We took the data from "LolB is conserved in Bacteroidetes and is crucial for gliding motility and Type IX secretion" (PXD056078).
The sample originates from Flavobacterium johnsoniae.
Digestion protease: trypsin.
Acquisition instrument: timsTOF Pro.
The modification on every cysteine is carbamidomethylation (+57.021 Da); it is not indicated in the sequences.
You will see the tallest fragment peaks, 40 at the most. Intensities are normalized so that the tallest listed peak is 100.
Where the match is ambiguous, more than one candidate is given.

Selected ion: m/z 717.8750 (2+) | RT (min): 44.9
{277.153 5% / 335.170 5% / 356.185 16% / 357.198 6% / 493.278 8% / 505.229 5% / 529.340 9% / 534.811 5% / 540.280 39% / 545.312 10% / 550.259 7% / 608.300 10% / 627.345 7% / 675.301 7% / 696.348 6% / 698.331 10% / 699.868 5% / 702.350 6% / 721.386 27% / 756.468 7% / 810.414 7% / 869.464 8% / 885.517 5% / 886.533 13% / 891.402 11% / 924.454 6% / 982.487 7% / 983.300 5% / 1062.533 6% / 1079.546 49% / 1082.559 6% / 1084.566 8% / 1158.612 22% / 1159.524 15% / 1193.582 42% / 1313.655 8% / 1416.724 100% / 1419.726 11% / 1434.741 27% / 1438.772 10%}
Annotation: y4 = 493.278 | y5 +D = 608.300 | y6 +L = 721.386 | y8 +NF = 982.487 | y9 +P = 1079.546 | y9(2+) = 540.280 | y10 +N = 1193.582 | b3 +QIN = 356.185 | y9-NH3 = 1062.533 | b5-NH3 = 550.259 | b6-H2O = 696.348 | b7-NH3 = 810.414 | b8-H2O = 924.454
Shortlist: {"QINPNFLDAFQK": "confident"}
Monoisotopic mass: 1433.7303 Da; Precursor mass error: +3.6 ppm; Matched intensity: 41%; Bond coverage: 6 of 11; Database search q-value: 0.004; From protein: tRNA(Ile)-lysidine synthase (tilS, A0A1M5PZZ2); Neutral mass: 1433.735 Da; Order not fixed by the main ion series: Q1-I2, N5-F6, A9-K12